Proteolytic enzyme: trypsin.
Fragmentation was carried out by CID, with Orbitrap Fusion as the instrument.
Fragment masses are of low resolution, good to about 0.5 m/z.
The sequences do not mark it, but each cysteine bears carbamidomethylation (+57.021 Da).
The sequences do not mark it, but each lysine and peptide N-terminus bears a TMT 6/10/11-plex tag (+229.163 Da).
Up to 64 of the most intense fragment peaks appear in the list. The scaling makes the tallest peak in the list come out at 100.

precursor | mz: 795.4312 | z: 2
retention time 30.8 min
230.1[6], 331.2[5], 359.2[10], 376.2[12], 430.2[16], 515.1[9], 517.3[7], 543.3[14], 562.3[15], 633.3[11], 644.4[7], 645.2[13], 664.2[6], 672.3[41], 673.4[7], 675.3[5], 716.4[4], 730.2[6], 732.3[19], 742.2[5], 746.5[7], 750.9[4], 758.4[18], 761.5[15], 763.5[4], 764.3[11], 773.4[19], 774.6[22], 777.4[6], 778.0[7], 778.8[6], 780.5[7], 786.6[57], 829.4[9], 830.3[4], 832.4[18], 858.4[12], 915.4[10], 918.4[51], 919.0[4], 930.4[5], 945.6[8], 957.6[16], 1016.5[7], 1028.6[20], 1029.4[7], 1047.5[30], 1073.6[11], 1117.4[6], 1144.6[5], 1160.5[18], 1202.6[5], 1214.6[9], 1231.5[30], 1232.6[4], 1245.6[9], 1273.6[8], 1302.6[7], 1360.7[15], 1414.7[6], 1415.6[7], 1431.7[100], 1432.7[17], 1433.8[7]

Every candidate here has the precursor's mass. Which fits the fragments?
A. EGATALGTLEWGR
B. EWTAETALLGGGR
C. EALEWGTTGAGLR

C - EALEWGTTGAGLR.

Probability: 0.99
Peaks accounted for: 331.2 a1, 359.2 b1, 430.2 b2, 543.3 b3, 644.4 a4, 672.3 b4, 673.4 b4 M+1, 675.3 y7, 732.3 y8, 786.6 precursor-H2O++, 858.4 b5, 915.4 b6, 918.4 y9, 1016.5 b7, 1047.5 y10, 1117.4 b8, 1160.5 y11, 1214.6 y12-NH3, 1231.5 y12, 1232.6 y12 M+1, 1245.6 b10, 1302.6 b11, 1415.6 b12